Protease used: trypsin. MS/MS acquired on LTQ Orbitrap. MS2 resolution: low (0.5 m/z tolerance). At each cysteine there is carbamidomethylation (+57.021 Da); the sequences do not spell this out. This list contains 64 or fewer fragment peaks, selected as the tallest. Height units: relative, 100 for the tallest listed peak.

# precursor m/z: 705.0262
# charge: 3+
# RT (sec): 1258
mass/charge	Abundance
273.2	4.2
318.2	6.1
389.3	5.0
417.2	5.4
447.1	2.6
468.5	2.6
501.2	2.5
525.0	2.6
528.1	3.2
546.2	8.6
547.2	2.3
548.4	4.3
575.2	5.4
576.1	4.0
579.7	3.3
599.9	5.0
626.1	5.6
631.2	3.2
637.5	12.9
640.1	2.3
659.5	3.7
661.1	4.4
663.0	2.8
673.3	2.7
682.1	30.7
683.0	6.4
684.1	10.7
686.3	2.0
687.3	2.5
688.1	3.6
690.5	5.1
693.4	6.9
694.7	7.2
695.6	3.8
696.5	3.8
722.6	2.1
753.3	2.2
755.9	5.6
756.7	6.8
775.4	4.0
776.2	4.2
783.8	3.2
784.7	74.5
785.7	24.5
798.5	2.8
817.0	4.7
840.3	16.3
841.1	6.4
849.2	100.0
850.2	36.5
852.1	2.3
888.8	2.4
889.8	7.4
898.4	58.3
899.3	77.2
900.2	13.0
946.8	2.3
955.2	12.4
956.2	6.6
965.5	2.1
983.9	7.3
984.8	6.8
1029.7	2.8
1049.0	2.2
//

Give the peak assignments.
[(318.2, "b3"), (417.2, "b4"), (447.1, "y4"), (546.2, "b5"), (547.2, "b5+i"), (548.4, "y5"), (637.5, "y17(3+)"), (755.9, "y13(2+)"), (784.7, "y14(2+)"), (798.5, "y7"), (840.3, "y15-H2O(2+) or y15-NH3(2+)"), (849.2, "y15(2+)"), (898.4, "y16(2+)"), (955.2, "y17(2+)")]

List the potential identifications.
FGIVEGLM(+15.99)TTIHSYTATQK
How sure: 0.99

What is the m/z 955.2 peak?
The peak at m/z 955.2 is assigned to y17(2+), which represents the last 17 residues (IVEGLMTTIHSYTATQK), charge 2+.

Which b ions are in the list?
b3, b4 and b5.

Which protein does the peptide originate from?
Glyceraldehyde-3-phosphate dehydrogenase (LEL_03001, A0A168IPQ0, Akanthomyces lecanii), residues 168 to 186.